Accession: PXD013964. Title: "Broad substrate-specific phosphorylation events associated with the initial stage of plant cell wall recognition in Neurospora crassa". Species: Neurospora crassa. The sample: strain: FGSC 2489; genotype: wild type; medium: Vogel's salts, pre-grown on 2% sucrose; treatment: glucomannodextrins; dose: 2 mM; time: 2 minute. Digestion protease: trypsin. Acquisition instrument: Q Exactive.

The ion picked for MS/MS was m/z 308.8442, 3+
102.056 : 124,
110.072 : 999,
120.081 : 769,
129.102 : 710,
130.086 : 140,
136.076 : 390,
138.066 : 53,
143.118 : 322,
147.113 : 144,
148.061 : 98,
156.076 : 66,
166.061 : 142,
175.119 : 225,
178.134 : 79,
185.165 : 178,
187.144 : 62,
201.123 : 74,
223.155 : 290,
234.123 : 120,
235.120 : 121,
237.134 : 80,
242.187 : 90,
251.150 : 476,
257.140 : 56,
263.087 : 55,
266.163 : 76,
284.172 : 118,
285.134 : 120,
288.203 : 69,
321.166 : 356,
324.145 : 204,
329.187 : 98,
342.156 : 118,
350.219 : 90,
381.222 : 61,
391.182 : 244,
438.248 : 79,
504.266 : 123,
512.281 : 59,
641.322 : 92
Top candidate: AVLHIKDE - 99%
PTMs: none
Molecular formula: C41H69N11O13
Calculated monoisotopic mass: 923.5076 Da
Precursor error: +3.4 ppm
Bonds covered: 5 of 7
Organism: Neurospora crassa
Precursor neutral mass: 923.511 Da
Order not shown by the fragments: A1-L3
Annotation: 148.061 is y1, 263.087 is y2, 391.182 is y3, 504.266 is y4, 641.322 is y5, 321.166 is y5 2+, 143.118 is a2, 350.219 is int(VLH), 102.056 is imm E, 110.072 is imm H